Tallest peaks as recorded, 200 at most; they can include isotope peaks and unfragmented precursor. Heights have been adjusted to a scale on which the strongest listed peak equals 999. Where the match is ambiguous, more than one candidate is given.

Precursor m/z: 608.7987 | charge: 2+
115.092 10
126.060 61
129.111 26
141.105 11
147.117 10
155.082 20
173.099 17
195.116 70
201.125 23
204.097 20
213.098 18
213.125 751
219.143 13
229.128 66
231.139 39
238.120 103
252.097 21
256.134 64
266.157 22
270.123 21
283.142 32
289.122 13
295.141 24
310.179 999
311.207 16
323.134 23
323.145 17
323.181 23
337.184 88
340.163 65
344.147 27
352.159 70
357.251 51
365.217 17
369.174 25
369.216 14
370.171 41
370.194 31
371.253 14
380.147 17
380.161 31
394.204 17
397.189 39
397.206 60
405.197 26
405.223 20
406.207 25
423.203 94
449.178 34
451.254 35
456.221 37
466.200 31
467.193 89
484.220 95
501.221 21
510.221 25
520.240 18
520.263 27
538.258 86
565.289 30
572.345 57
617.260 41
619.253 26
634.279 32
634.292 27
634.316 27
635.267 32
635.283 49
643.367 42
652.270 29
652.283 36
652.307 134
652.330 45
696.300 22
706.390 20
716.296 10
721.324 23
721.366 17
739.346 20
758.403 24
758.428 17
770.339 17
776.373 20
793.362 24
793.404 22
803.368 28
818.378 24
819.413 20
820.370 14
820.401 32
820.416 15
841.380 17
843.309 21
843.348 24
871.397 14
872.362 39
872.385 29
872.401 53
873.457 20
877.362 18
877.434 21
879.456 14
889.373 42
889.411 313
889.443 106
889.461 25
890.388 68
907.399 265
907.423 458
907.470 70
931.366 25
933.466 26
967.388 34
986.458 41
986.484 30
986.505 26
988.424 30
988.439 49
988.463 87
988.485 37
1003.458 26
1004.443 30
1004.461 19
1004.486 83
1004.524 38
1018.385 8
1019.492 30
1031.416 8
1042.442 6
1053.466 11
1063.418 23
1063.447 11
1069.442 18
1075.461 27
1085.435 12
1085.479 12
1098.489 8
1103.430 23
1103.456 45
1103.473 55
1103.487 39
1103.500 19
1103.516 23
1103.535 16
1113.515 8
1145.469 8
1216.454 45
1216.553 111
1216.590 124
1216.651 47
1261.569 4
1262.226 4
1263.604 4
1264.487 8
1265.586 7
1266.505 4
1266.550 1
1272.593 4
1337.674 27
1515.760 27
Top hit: NPGAGSPAPASPPP (0.99)
Mods: none
Molecular formula: C53H81N15O18
Monoisotopic mass: 1215.5884 Da
Precursor error: -4.6 ppm
Share of listed intensity explained: 52%
Protein's organism: Homo sapiens
Neutral mass: 1215.583 Da
Stretches of unproven order: N1-A4, P7-A8, P9-A10
Identified fragments: y(3) = 310.179, y(2) = 213.125, b(11) = 907.423, b(11)-H2O = 889.411, b(8) = 652.307, precursor = 1216.590, SPA-H2O internal = 238.120, b(6) = 484.220, b(6)-NH3 = 467.193, PAPA internal = 337.184, b(12) = 1004.486, y(2)-H2O = 195.116, b(11)-NH3 = 890.388, b(4) = 340.163, SPA internal = 256.134, y(4) = 397.206, b(8)-NH3 = 635.283, b(12)-H2O = 986.458, PGAGS internal = 370.171, b(5) = 397.189, a(6) = 456.221, PGAG internal = 283.142, b(10) = 820.401, b(5)-NH3 = 380.161, b(6)-H2O = 466.200, b(10)-NH3 = 803.368, b(8)-H2O = 634.292, b(4)-NH3 = 323.134, y(10) = 877.434, b(3)-NH3 = 252.097, PG internal = 155.082

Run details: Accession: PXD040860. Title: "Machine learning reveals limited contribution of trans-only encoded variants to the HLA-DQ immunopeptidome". Sample species: Homo sapiens. Digestion: none; peptides measured without protease treatment. Data were collected on TripleTOF 5600.